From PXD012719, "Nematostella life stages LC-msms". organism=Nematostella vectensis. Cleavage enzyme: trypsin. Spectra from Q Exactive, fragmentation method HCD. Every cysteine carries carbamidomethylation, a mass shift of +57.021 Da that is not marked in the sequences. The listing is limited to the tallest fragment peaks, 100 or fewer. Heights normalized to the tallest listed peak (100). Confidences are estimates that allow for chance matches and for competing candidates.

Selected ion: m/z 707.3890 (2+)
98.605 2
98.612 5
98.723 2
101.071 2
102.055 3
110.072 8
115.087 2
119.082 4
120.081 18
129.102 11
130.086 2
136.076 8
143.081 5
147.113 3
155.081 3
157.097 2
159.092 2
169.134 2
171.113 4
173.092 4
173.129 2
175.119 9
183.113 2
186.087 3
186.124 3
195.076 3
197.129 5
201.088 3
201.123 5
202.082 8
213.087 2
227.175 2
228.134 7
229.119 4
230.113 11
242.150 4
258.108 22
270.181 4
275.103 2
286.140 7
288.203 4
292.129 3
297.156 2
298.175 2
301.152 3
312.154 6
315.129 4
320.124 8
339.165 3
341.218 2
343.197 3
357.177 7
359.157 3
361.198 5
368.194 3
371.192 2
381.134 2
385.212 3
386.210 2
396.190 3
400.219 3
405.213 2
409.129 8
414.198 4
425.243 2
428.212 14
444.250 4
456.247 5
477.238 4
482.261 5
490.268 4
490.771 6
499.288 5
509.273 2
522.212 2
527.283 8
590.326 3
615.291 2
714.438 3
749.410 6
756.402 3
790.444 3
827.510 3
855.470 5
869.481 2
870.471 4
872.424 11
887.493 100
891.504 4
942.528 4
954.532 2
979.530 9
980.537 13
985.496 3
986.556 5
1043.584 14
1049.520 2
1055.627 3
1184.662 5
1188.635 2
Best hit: AADLGVPSIITNSR
Assignment confidence: 0.99
Formula: C60H104N18O21
Theoretical neutral mass: 1412.7623 Da
Bonds covered: 9 of 13
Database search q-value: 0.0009
Species: Nematostella vectensis
Precursor neutral mass: 1412.763 Da
Matched peaks: 115.087 a2, 143.081 b2, 175.119 y1, 230.113 a3, 258.108 b3, 270.181 int LGV, 286.140 int DLG, 298.175 int PSI, 343.197 a4, 357.177 int ADLG, 371.192 b4, 400.219 a5, 428.212 b5, 444.250 y8^2, 477.238 y4, 499.288 a6, 509.273 b6-H2O, 527.283 b6, 590.326 y5, 790.444 y7, 869.481 y8-H2O, 870.471 y8-NH3, 887.493 y8, 986.556 y9, 1043.584 y10